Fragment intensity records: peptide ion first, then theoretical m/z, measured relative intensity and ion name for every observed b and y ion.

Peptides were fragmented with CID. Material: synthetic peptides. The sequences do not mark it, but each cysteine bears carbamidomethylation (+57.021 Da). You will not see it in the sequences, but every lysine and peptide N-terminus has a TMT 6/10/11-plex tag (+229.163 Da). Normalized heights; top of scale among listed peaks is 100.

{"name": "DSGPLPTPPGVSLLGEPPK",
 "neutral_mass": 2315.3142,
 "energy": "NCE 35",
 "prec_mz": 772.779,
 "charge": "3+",
 "peak_list": [[570.38, 100, "y3"], [897.49, 43, "b7"], [699.42, 37, "y4"], [756.45, 36, "y5"], [376.28, 18, "y1"], [285.69, 14, "y3^2"], [473.33, 12, "y2"], [710.42, 11, "y12^2"], [760.95, 9, "y13^2"], [584.86, 8, "y9^2"], [1247.68, 7, "b11"], [869.53, 6, "y6"], [986.57, 6, "y18^2"], [489.25, 5, "b3"], [1746.95, 5, "b16"], [661.90, 4, "y11^2"], [613.37, 3, "y10^2"], [866.02, 3, "y15^2"], [914.54, 3, "y16^2"], [345.20, 2, "b1"], [796.44, 2, "b6"], [943.05, 2, "y17^2"], [994.54, 2, "b8"], [1069.65, 2, "y8"], [1447.80, 2, "b13"], [491.81, 1, "y7^2"], [586.30, 1, "b4"], [982.61, 1, "y7"], [1168.71, 1, "y9"], [1334.72, 1, "b12"]]}

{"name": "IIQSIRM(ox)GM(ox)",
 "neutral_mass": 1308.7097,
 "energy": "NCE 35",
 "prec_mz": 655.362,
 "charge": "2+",
 "peak_list": [[572.84, 100, "b8^2"], [456.34, 69, "b2"], [343.25, 55, "b1"], [967.47, 54, "y8"], [584.40, 41, "b3"], [470.81, 40, "b6^2"], [784.51, 25, "b5"], [854.39, 24, "y7"], [639.30, 22, "y5"], [726.33, 18, "y6"], [544.33, 15, "b7^2"], [671.43, 12, "b4"], [940.61, 12, "b6"], [1144.67, 11, "b8"], [526.21, 10, "y4"], [1087.65, 10, "b7"], [427.70, 7, "y7^2"], [370.11, 5, "y3"], [223.07, 2, "y2"], [484.24, 2, "y8^2"]]}

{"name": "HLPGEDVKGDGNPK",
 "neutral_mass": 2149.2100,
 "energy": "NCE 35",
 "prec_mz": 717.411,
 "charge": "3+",
 "peak_list": [[835.96, 100, "y12^2"], [636.89, 50, "y8^2"], [753.92, 49, "b10^2"], [644.39, 32, "y4"], [480.31, 26, "b2"], [892.50, 25, "y13^2"], [367.23, 19, "b1"], [878.46, 17, "b6"], [473.33, 16, "y2"], [696.41, 11, "b9^2"], [376.28, 9, "y1"], [667.90, 6, "b8^2"], [694.40, 6, "y9^2"], [839.45, 6, "b12^2"], [587.37, 5, "y3"], [816.44, 5, "y6"], [489.27, 4, "b7^2"], [787.43, 4, "y11^2"], [763.43, 3, "b5"], [408.72, 2, "y6^2"], [759.42, 2, "y5"], [782.43, 2, "b11^2"], [887.98, 2, "b13^2"], [634.39, 1, "b4"], [758.92, 1, "y10^2"], [977.53, 1, "b7"]]}